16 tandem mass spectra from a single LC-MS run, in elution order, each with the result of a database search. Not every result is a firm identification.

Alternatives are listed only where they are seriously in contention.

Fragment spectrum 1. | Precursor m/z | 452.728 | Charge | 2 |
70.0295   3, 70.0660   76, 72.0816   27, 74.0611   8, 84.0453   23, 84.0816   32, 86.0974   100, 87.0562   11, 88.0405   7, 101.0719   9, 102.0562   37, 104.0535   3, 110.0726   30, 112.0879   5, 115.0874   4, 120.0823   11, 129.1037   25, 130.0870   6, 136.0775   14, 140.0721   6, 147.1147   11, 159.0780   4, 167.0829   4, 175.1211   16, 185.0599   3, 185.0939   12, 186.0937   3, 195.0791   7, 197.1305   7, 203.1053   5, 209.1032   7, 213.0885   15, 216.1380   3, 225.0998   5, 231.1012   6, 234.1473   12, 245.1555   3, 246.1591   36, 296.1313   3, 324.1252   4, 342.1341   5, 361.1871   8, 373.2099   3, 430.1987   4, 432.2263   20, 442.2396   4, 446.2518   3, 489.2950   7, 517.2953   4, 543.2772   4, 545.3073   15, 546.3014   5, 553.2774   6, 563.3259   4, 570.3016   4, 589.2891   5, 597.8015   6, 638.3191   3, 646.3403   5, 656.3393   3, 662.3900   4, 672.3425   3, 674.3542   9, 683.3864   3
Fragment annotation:
| m/z | ion |
|---|---|
| 74.0611 | immonium T |
| 84.0453 | immonium E-H2O |
| 86.0974 | immonium L/I |
| 88.0405 | immonium D |
| 102.0562 | a1 |
| 112.0879 | immonium R-NH3 |
| 175.1211 | y1 |
| 203.1053 | a2 |
| 213.0885 | b2-H2O |
| 231.1012 | b2 |
| 246.1591 | y2 |
| 342.1341 | b3-H2O |
| 361.1871 | y3 |
| 432.2263 | y4 |
| 545.3073 | y5 |
| 656.3393 | y6-H2O |
| 674.3542 | y6 |
Best candidate: ETELADAR
Posterior probability: 99%
Could also be: -
Source protein: Lamin-B1 (LMNB1, P20700); Specificity: one end was not made by the enzyme; Residues whose order the peaks leave open: E1-T2

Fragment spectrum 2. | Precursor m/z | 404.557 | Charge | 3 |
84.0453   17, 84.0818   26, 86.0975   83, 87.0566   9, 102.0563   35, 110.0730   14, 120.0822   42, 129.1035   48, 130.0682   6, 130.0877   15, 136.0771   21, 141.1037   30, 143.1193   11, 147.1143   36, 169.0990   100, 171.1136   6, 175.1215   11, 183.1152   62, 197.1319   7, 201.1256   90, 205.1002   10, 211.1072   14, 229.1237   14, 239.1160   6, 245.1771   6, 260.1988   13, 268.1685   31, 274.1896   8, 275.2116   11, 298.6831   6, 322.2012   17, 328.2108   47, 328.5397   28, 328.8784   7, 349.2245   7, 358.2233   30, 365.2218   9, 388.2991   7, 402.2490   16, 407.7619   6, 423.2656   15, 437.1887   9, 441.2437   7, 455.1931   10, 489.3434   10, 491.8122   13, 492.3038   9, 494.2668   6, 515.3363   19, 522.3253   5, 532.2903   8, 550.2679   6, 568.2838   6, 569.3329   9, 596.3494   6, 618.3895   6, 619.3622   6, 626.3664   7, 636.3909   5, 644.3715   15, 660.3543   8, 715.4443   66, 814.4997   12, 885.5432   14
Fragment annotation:
| m/z | ion |
|---|---|
| 84.0453 | immonium E-H2O |
| 86.0975 | immonium L/I |
| 102.0563 | immonium E |
| 110.0730 | immonium H |
| 175.1215 | y1 |
| 239.1160 | b2 |
| 274.1896 | y2 |
| 402.2490 | y3 |
| 437.1887 | b4-H2O |
| 455.1931 | b4 |
| 515.3363 | y4 |
| 550.2679 | b5-H2O |
| 568.2838 | b5 |
| 626.3664 | y5-H2O |
| 644.3715 | y5 |
Best candidate: HTESLELQVR
Posterior probability: 98%
Could also be: -
Source protein: Extended synaptotagmin-1 (ESYT1, Q9BSJ8); Specificity: one end was not made by the enzyme; Residues whose order the peaks leave open: H1-T2, E3-S4

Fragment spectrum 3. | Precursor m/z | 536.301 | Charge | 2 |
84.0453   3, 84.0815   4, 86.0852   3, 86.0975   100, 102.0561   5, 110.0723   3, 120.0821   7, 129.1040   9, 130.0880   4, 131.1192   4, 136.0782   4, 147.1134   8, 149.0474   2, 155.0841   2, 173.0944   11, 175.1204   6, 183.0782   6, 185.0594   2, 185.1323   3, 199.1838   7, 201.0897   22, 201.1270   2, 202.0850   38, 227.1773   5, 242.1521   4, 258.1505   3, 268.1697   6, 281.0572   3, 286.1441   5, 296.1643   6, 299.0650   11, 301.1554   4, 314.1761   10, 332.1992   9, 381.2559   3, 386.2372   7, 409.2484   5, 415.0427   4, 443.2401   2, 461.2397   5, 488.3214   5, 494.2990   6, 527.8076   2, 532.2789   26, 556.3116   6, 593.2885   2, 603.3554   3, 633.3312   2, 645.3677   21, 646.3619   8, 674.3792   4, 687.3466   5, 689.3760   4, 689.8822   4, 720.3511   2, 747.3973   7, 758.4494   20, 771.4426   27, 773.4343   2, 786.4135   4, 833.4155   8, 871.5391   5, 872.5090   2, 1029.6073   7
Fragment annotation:
| m/z | ion |
|---|---|
| 86.0975 | immonium L/I |
| 175.1204 | y1 |
| 185.0594 | b2-NH3 |
| 202.0850 | b2 |
| 268.1697 | int VPA |
| 301.1554 | b3 |
| 488.3214 | y4 |
| 603.3554 | y5 |
| 674.3792 | y6 |
| 771.4426 | y7 |
Best candidate: SNVPADSLIR
Posterior probability: 99%
Could also be: -
Source protein: Tyrosine-protein kinase BAZ1B (BAZ1B, Q9UIG0); Specificity: one end was not made by the enzyme; Residues whose order the peaks leave open: S1-N2, S7-I9

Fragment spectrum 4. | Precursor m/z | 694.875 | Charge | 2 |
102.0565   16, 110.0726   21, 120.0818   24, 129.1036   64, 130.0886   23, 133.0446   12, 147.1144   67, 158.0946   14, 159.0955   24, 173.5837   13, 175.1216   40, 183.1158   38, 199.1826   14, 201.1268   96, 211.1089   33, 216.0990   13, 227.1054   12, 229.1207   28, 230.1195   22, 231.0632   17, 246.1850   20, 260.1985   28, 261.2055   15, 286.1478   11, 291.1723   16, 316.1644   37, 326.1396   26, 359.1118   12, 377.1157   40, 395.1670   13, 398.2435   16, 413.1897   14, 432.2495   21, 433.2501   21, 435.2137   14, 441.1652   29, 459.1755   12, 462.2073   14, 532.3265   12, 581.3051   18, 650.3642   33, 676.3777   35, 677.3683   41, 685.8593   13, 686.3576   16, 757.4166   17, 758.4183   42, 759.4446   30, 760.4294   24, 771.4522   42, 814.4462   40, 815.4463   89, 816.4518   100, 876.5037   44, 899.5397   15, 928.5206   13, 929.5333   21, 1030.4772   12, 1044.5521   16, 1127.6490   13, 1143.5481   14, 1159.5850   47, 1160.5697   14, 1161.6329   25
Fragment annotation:
| m/z | ion |
|---|---|
| 102.0565 | immonium E |
| 129.1036 | y1-H2O |
| 130.0886 | y1-NH3 |
| 133.0446 | a1 |
| 147.1144 | y1 |
| 159.0955 | immonium W |
| 246.1850 | y2 |
| 359.1118 | b3-H2O |
| 377.1157 | b3 |
| 685.8593 | precursor-H2O++ |
| 686.3576 | precursor-NH3++ |
| 771.4522 | y6 |
| 899.5397 | y7 |
| 1030.4772 | b8 |
| 1127.6490 | y9 |
| 1143.5481 | b9 |
Best candidate: C[Carbamidomethyl]TDIKPEWLVK
Posterior probability: 99%
Could also be: -
Source protein: ATP-dependent RNA helicase DHX15 (DHX15, O43143); Specificity: one end was not made by the enzyme; Residues whose order the peaks leave open: C1-T2, P6-W8

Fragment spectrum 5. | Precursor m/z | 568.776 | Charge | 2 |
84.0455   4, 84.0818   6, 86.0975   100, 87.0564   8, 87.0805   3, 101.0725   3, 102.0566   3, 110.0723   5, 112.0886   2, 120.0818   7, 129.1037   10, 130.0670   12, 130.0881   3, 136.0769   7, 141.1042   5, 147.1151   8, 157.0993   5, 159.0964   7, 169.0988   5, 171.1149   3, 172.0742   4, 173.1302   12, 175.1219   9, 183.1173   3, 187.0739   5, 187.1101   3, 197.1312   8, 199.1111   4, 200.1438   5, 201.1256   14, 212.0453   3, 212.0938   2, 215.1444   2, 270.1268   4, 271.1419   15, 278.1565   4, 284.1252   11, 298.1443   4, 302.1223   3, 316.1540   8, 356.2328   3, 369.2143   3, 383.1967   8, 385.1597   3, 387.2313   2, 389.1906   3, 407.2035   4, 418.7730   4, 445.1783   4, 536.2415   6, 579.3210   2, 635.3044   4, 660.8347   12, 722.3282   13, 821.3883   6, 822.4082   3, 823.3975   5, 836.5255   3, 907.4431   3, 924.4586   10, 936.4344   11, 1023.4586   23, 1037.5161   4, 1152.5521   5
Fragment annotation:
| m/z | ion |
|---|---|
| 84.0455 | immonium E-H2O |
| 84.0818 | immonium K-NH3 |
| 86.0975 | immonium L/I |
| 102.0566 | immonium E |
| 129.1037 | y1-H2O |
| 130.0881 | y1-NH3 |
| 147.1151 | y1 |
| 159.0964 | immonium W |
| 173.1302 | a2 |
| 183.1173 | b2-H2O |
| 201.1256 | b2 |
| 278.1565 | y2 |
| 298.1443 | b3-H2O |
| 316.1540 | b3 |
| 389.1906 | y3-H2O |
| 407.2035 | y3 |
| 445.1783 | int WEE |
| 536.2415 | y4 |
| 722.3282 | y5 |
| 821.3883 | y6 |
| 936.4344 | y7 |
| 1023.4586 | y8 |
Best candidate: ISDVWEEMK
Posterior probability: 99%
Could also be: -
Source protein: Spectrin beta chain, non-erythrocytic 1 (SPTBN1, Q01082); Specificity: one end was not made by the enzyme; Residues whose order the peaks leave open: none

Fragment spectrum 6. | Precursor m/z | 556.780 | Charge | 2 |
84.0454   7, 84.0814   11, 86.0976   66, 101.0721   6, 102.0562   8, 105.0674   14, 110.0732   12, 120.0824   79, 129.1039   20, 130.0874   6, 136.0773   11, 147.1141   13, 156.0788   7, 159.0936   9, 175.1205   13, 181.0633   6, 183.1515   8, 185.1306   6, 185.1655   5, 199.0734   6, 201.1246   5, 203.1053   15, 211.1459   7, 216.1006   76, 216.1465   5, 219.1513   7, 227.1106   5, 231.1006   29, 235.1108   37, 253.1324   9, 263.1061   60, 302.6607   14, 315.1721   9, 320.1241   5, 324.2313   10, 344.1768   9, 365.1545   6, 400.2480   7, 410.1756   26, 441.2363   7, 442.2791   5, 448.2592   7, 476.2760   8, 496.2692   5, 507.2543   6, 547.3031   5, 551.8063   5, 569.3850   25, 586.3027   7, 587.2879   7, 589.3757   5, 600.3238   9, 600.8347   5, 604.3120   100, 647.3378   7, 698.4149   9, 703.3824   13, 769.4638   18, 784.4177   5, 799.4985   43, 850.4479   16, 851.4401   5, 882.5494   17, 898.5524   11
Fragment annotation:
| m/z | ion |
|---|---|
| 120.0824 | immonium F |
| 175.1205 | y1 |
| 235.1108 | a2 |
| 263.1061 | b2 |
| 302.6607 | y6++ |
| 410.1756 | b3 |
| 507.2543 | y5 |
| 586.3027 | y6-H2O |
| 587.2879 | y6-NH3 |
| 604.3120 | y6 |
| 703.3824 | y7 |
| 850.4479 | y8 |
Best candidate: DFFVPSASSR
Posterior probability: 99%
Could also be: -
Source protein: Integrin alpha-V (ITGAV, P06756); Specificity: one end was not made by the enzyme; Residues whose order the peaks leave open: D1-F2, S6-S9

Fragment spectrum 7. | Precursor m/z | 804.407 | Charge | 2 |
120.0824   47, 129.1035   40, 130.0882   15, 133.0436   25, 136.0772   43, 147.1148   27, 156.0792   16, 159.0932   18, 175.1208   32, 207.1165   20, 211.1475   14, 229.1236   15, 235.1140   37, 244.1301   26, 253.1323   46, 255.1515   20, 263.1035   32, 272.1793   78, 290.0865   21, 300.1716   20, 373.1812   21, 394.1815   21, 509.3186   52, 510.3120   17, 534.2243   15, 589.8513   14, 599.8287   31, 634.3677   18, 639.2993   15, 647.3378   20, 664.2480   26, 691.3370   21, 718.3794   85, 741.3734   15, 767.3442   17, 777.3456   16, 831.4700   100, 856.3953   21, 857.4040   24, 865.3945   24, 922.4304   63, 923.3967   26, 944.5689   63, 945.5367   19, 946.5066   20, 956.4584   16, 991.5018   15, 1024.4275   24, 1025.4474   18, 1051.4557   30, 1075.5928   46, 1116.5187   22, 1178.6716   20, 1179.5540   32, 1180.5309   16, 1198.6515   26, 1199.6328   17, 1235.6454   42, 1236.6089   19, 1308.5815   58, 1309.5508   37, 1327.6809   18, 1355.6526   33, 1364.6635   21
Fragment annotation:
| m/z | ion |
|---|---|
| 129.1035 | y1-H2O |
| 130.0882 | y1-NH3 |
| 133.0436 | immonium C(cam) |
| 147.1148 | y1 |
| 244.1301 | b3 |
| 373.1812 | b4 |
| 647.3378 | y6 |
| 664.2480 | b6 |
| 718.3794 | y7 |
| 777.3456 | b7 |
| 831.4700 | y8 |
| 1075.5928 | y10 |
| 1235.6454 | y11 |
| 1364.6635 | y12 |
Best candidate: SGVEC[Carbamidomethyl]MIIANDATVK
Posterior probability: 99%
Could also be: -
Source protein: Methylcrotonoyl-CoA carboxylase beta chain, mitochondrial (MCCC2, Q9HCC0); Specificity: one end was not made by the enzyme; Residues whose order the peaks leave open: S1-V3, N10-V14

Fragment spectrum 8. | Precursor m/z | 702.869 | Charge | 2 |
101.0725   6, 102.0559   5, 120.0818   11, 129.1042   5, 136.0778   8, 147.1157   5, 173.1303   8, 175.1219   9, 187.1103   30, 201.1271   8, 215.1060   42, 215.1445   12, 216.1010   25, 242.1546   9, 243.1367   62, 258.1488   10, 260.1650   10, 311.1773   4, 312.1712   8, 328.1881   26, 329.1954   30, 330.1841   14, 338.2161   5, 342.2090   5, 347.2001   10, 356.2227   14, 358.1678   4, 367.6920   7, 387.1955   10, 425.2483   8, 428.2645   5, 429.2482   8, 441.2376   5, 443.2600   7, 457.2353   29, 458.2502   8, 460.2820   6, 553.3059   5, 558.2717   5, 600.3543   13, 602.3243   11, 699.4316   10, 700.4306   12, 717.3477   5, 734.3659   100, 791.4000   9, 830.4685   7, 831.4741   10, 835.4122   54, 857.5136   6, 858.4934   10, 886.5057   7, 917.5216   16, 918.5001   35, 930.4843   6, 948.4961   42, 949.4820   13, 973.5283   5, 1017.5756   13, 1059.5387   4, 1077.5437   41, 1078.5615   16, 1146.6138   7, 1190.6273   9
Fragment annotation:
| m/z | ion |
|---|---|
| 102.0559 | immonium E |
| 120.0818 | immonium F |
| 175.1219 | y1 |
| 187.1103 | a2 |
| 215.1060 | b2 |
| 243.1367 | int IE |
| 328.1881 | b3 |
| 342.2090 | int VIE |
| 356.2227 | int IEL |
| 367.6920 | y6++ |
| 441.2376 | int ELTP |
| 457.2353 | b4 |
| 717.3477 | y6-NH3 |
| 734.3659 | y6 |
| 835.4122 | y7 |
| 930.4843 | y8-H2O |
| 948.4961 | y8 |
| 1059.5387 | y9-H2O |
| 1077.5437 | y9 |
| 1190.6273 | y10 |
Best candidate: DVIELTPSNFNR
Posterior probability: 99%
Could also be: -
Source protein: Protein disulfide-isomerase A6 (PDIA6, Q15084); Specificity: one end was not made by the enzyme; Residues whose order the peaks leave open: D1-V2, P7-N11

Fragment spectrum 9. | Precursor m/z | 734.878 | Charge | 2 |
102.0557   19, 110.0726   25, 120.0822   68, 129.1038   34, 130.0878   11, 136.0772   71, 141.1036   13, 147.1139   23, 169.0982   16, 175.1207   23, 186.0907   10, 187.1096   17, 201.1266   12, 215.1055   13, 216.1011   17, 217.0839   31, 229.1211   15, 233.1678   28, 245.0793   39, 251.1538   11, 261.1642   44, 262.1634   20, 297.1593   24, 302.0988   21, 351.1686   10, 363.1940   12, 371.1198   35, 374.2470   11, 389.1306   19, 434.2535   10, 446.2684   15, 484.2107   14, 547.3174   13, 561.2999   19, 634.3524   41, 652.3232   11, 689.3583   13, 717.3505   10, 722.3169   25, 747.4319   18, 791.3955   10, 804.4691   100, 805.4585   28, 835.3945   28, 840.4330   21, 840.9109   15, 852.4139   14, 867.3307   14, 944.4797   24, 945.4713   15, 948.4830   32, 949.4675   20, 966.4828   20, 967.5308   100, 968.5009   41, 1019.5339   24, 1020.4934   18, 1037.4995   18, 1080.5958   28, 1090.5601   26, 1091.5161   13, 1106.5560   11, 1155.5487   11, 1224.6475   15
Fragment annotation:
| m/z | ion |
|---|---|
| 102.0557 | immonium E |
| 136.0772 | immonium Y |
| 175.1207 | y1 |
| 217.0839 | a2 |
| 245.0793 | b2 |
| 302.0988 | b3 |
| 363.1940 | y3 |
| 371.1198 | b4-H2O |
| 389.1306 | b4 |
| 484.2107 | b5-H2O |
| 547.3174 | y5 |
| 634.3524 | y6 |
| 747.4319 | y7 |
| 804.4691 | y8 |
| 835.3945 | b8 |
| 967.5308 | y9 |
| 1080.5958 | y10 |
| 1106.5560 | b11 |
| 1224.6475 | y12 |
Best candidate: DEGSLYGLSIATSR
Posterior probability: 99%
Could also be: -
Source protein: U3 small nucleolar RNA-associated protein 18 homolog (UTP18, Q9Y5J1); Specificity: one end was not made by the enzyme; Residues whose order the peaks leave open: D1-E2, I10-A11, T12-S13

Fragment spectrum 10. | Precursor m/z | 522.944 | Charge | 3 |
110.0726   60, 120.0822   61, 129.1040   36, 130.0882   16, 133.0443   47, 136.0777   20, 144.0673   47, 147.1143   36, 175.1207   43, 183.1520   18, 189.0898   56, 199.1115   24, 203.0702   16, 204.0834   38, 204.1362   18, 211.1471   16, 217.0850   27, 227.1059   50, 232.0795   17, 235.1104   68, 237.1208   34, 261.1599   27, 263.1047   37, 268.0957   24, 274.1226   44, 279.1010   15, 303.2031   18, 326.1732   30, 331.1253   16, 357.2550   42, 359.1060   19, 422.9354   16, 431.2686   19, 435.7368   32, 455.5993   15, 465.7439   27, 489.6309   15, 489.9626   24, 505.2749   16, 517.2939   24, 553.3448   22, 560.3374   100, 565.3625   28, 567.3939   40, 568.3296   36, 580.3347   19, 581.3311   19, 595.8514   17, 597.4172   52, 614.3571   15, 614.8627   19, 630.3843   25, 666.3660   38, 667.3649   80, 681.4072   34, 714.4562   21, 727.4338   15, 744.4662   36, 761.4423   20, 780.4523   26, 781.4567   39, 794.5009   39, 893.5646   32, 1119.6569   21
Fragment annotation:
| m/z | ion |
|---|---|
| 110.0726 | immonium H |
| 129.1040 | y1-H2O |
| 130.0882 | y1-NH3 |
| 133.0443 | immonium C(cam) |
| 147.1143 | y1 |
| 189.0898 | a2 |
| 204.1362 | y2 |
| 217.0850 | b2 |
| 261.1599 | y3 |
| 326.1732 | int PEV |
| 359.1060 | b3-H2O |
| 431.2686 | y5 |
| 560.3374 | y11++ |
| 568.3296 | y6 |
| 595.8514 | y12++ |
| 667.3649 | y13-NH3++ |
| 681.4072 | y7 |
| 794.5009 | y8 |
| 893.5646 | y9 |
| 1119.6569 | y11 |
Best candidate: DTC[Carbamidomethyl]APEVILHAVGGK
Posterior probability: 99%
Could also be: -
Source protein: 3'(2'),5'-bisphosphate nucleotidase 1 (BPNT1, O95861); Specificity: one end was not made by the enzyme; Residues whose order the peaks leave open: D1-T2, P5-E6, A11-V12

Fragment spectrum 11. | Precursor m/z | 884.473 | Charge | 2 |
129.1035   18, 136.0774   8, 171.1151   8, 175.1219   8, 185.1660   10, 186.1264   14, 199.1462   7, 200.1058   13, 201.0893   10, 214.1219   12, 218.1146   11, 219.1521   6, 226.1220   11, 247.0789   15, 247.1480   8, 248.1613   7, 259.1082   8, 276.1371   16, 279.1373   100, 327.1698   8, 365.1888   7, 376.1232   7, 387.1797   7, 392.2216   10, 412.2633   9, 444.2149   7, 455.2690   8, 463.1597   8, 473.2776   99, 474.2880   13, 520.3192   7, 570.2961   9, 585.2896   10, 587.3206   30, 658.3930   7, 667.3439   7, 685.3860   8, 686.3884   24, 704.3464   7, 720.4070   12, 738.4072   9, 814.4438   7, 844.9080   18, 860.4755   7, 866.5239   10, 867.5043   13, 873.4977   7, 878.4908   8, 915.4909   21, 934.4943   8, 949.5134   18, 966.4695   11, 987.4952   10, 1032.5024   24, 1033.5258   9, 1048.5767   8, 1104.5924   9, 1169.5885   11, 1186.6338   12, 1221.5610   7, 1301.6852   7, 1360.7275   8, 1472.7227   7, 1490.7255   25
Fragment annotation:
| m/z | ion |
|---|---|
| 186.1264 | a2 |
| 200.1058 | y2-H2O |
| 201.0893 | y2-NH3 |
| 214.1219 | b2 |
| 218.1146 | y2 |
| 365.1888 | y3 |
| 934.4943 | b9 |
| 1104.5924 | b11 |
Best candidate: NVNAGGHK[Carbamyl]LGLGLEFQA
Posterior probability: 25%
Could also be: [Carbamyl]-NVNAGGHKLGLGLEFQA (5%)
Same sequence; the site is what is uncertain.

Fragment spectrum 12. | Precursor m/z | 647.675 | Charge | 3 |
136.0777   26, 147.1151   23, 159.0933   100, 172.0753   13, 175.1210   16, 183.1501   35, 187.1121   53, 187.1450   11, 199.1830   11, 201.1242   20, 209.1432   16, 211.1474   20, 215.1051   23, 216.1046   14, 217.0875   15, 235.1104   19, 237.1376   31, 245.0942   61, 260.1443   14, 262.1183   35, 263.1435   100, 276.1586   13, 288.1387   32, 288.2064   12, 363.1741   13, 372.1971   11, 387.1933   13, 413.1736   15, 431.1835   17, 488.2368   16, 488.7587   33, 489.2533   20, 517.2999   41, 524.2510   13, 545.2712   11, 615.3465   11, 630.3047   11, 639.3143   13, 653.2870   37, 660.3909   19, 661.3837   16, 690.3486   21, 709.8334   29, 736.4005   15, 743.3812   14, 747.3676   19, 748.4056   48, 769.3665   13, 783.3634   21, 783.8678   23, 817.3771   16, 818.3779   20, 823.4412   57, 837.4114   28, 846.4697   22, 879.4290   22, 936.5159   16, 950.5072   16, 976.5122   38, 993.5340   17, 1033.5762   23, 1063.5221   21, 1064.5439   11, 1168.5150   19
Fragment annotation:
| m/z | ion |
|---|---|
| 136.0777 | immonium Y |
| 147.1151 | y1 |
| 187.1121 | b2 |
| 260.1443 | y2-H2O |
| 488.7587 | y9++ |
| 545.2712 | y5-NH3 |
| 661.3837 | y6 |
| 747.3676 | b7-H2O |
| 748.4056 | y7 |
| 879.4290 | y8 |
| 976.5122 | y9 |
| 1063.5221 | y10 |
Best candidate: VSQYSSLLSPMSVNAVMK
Posterior probability: 80%
Could also be: -

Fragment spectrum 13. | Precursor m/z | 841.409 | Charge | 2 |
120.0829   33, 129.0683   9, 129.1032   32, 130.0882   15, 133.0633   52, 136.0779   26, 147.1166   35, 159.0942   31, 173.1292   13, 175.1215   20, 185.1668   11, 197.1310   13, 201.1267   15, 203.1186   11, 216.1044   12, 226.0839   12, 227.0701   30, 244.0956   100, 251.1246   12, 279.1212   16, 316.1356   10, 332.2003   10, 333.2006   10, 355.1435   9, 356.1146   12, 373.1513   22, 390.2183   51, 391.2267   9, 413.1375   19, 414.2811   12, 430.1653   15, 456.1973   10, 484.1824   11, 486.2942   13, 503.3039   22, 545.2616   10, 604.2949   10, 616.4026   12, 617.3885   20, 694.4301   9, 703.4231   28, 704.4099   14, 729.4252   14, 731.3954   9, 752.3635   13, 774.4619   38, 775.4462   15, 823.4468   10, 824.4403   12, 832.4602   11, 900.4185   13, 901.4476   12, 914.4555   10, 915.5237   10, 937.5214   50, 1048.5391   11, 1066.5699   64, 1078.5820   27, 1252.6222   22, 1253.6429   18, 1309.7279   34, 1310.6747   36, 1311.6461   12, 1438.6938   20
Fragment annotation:
| m/z | ion |
|---|---|
| 129.1032 | y1-H2O |
| 130.0882 | y1-NH3 |
| 136.0779 | immonium Y |
| 147.1166 | y1 |
| 159.0942 | immonium W |
| 173.1292 | int SL-CO |
| 201.1267 | int SL |
| 226.0839 | b2-H2O |
| 227.0701 | b2-NH3 |
| 244.0956 | b2 |
| 316.1356 | int WE |
| 333.2006 | y2 |
| 356.1146 | b3-NH3 |
| 390.2183 | y3 |
| 413.1375 | b4-NH3 |
| 430.1653 | b4 |
| 503.3039 | y4 |
| 703.4231 | y6 |
| 774.4619 | y7 |
| 937.5214 | y8 |
| 1066.5699 | y9 |
Best candidate: DQEGWEYASLIGWK
Posterior probability: 99%
Could also be: -
Source protein: Myoferlin (MYOF, Q9NZM1); Specificity: one end was not made by the enzyme; Residues whose order the peaks leave open: D1-Q2, E3-G4, S9-L10

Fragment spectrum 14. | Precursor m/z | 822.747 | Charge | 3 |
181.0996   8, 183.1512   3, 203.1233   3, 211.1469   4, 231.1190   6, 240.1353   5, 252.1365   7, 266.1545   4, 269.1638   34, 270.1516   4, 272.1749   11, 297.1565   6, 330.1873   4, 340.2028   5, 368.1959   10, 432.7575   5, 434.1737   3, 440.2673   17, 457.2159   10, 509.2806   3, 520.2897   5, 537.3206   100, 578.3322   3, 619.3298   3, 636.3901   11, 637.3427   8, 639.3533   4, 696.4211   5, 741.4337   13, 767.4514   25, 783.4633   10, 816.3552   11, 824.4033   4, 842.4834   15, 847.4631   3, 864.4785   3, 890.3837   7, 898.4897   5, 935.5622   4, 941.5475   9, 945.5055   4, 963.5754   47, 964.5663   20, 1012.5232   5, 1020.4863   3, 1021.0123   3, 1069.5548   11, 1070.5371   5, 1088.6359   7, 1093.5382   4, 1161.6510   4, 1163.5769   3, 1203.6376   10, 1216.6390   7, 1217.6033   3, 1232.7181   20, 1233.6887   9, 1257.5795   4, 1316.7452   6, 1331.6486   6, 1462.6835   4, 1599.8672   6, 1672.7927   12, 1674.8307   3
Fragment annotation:
| m/z | ion |
|---|---|
| 183.1512 | a2 |
| 211.1469 | b2 |
| 816.3552 | y7 |
| 1020.4863 | y18-NH3++ |
| 1163.5769 | b11 |
Best candidate: LPAQATEYAFAFIQVPQDDDAR
Posterior probability: 25%
Could also be: C[Carbamidomethyl]LSSM[Oxidation]STALSKMASPATVHLTEK (5%)
The evidence is split between these peptides.

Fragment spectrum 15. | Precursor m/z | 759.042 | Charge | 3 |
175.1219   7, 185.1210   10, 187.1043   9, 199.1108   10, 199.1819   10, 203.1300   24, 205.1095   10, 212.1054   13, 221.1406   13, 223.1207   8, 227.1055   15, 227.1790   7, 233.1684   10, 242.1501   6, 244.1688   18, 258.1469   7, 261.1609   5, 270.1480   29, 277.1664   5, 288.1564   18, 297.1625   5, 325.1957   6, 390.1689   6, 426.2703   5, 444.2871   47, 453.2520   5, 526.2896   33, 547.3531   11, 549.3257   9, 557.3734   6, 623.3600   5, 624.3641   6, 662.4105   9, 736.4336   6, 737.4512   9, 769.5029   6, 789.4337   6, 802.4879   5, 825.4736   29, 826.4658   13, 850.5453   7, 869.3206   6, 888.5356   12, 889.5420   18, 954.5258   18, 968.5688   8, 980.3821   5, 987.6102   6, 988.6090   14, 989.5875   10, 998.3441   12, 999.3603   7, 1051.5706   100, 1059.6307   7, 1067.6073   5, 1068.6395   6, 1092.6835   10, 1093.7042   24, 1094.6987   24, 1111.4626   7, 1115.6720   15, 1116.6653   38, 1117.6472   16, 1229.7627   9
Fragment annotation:
| m/z | ion |
|---|---|
| 175.1219 | y1 |
| 233.1684 | a2 |
| 261.1609 | b2 |
| 390.1689 | int PEY |
| 526.2896 | y8++ |
| 549.3257 | y4 |
| 662.4105 | y5 |
| 825.4736 | y6 |
| 869.3206 | b7 |
| 954.5258 | y7 |
| 980.3821 | b8-H2O |
| 1051.5706 | y8 |
| 1111.4626 | b9 |
Best candidate: FIMDSC[Carbamidomethyl]DELIPEYLNFIR
Posterior probability: 90%
Could also be: -
Source protein: Heat shock protein HSP 90-beta (HSP90AB1, P08238); Specificity: one end was not made by the enzyme; Residues whose order the peaks leave open: F1-I2, M3-D7, E8-L9, N15-I17

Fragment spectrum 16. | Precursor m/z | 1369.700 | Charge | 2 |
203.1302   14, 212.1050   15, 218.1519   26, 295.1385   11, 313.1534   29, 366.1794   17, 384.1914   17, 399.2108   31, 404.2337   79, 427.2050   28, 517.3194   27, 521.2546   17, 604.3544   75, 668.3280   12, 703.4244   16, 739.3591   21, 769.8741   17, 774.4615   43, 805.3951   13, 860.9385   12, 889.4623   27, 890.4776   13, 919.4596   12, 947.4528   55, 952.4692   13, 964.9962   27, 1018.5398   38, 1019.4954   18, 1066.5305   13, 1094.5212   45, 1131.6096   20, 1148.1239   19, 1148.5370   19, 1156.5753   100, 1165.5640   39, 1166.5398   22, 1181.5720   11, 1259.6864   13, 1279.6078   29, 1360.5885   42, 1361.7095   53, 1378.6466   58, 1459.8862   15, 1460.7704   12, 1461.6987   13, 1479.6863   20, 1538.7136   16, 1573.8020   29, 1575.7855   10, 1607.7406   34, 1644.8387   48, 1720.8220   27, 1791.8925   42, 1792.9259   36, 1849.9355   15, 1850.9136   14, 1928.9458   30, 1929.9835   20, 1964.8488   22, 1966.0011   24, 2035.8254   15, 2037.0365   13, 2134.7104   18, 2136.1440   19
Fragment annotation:
| m/z | ion |
|---|---|
| 212.1050 | int PN |
| 218.1519 | y2 |
| 313.1534 | int PNT |
| 384.1914 | int PNTA |
| 399.2108 | a4 |
| 404.2337 | y3 |
| 427.2050 | b4 |
| 517.3194 | y4 |
| 521.2546 | int PNTAH |
| 604.3544 | y5 |
| 703.4244 | y6 |
| 739.3591 | b7 |
| 774.4615 | y7 |
| 860.9385 | b16++ |
| 889.4623 | y8 |
| 919.4596 | a9 |
| 947.4528 | b9 |
| 964.9962 | y17++ |
| 1018.5398 | y9 |
| 1066.5305 | a10 |
| 1094.5212 | b10 |
| 1131.6096 | y10 |
| 1148.5370 | b11-NH3 |
| 1156.5753 | y21++ |
| 1165.5640 | b11 |
| 1259.6864 | y11 |
| 1279.6078 | b12 |
| 1378.6466 | b13 |
| 1461.6987 | b14-H2O |
| 1479.6863 | b14 |
| 1573.8020 | y14 |
| 1607.7406 | b15 |
| 1644.8387 | y15 |
| 1720.8220 | b16 |
| 1791.8925 | y16 |
| 1849.9355 | b17 |
Best candidate: C[Pyro-carbamidomethyl]LGIPNTAHFANVTQIEDAVSLWAK
Posterior probability: 70%
Could also be: -

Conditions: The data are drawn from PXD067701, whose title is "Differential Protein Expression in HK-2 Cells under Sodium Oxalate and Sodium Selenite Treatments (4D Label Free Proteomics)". The sample material stems from Homo sapiens. The sample: strain: HK-2; material: cells. Protease for the digest: trypsin. Measured on Q Exactive (HCD).